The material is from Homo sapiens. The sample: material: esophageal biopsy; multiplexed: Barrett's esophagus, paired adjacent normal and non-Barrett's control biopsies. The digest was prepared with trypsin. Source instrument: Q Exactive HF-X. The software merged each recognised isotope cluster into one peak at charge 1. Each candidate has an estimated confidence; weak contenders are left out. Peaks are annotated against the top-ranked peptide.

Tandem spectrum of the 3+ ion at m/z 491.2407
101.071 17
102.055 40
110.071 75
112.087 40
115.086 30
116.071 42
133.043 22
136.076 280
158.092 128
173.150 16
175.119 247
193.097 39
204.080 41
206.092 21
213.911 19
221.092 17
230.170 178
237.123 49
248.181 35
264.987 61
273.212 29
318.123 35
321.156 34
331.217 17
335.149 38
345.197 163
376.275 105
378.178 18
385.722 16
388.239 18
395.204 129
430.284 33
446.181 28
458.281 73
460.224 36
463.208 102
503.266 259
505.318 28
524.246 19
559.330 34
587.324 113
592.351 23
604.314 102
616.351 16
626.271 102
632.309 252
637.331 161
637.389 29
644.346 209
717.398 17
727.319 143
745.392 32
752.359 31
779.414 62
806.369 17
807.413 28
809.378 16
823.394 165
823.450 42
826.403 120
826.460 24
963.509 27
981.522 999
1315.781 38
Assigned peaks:
ion	m/z
y1	175.12
y2	335.15
y3	463.21
y4	626.27
y5	727.32
b1	331.22
b2	388.24
b3	503.27
b4	632.31
b5	745.39
y1-NH3	158.09
y2-NH3	318.12
y3-NH3	446.18
a4	604.31
a5	717.40
Imm-Q	101.07
Imm-E	102.06
Imm-R-NH3	112.09
Imm-C(cam)	133.04
Imm-Y	136.08
tag ion	230.17
Putative IDs:
* (tmt)-TGDEITYQC(cam)R: firm, 99%
Calculated mass: 1470.6976 Da | Explained intensity: 39% | Bond coverage: 9 of 9 | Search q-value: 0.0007 | Species: Homo sapiens | Neutral mass: 1470.700 Da | Order not fixed by the main ion series: none